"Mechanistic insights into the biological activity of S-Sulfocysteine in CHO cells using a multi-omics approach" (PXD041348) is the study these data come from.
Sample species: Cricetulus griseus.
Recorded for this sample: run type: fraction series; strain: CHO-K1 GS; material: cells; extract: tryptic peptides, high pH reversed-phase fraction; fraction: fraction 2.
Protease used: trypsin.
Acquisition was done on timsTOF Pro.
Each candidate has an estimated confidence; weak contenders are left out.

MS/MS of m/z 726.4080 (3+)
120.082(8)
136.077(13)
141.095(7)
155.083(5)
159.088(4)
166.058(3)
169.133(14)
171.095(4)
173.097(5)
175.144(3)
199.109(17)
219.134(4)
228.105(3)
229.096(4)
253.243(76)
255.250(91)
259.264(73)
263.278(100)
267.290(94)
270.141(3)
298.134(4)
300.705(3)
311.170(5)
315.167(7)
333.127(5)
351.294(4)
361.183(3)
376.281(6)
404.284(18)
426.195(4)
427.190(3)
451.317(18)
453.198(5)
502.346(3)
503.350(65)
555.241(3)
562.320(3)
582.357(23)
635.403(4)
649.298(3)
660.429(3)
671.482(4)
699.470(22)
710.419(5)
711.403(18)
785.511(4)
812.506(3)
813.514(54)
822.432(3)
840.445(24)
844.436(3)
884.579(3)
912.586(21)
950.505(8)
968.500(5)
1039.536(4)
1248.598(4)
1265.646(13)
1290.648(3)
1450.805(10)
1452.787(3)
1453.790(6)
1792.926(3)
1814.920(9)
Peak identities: y(1) 451.317, y(2) 582.357, y(3) 711.403, y(4) 840.445, y(5) 968.500, y(6) 1039.536, y(8) 1265.646, b(1) 404.284, b(2) 503.350, b(4) 699.470, b(5) 813.514, b(6) 912.586, y(4)-H2O 822.432, y(5)-H2O 950.505, y(8)-NH3 1248.598, a(1) 376.281, int. PVN 311.170, int. PEAQ 426.195, int. PEAQE 555.241
Peptide call: [TMTpro]-VVPVNVPEAQEEMK[TMTpro] (0.99)
Modifications: a TMTpro tag on the N-terminus and a TMTpro tag on K14
Molecular formula: C84[13C]14H163N19[15N]4O29S
Calculated monoisotopic mass: 2176.2059 Da
Cleavages seen: 11 of 13
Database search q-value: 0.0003
Observed mass: 2176.202 Da
Termini: one end was not made by the enzyme
Residues whose order the peaks leave open: P3-V4, P7-E8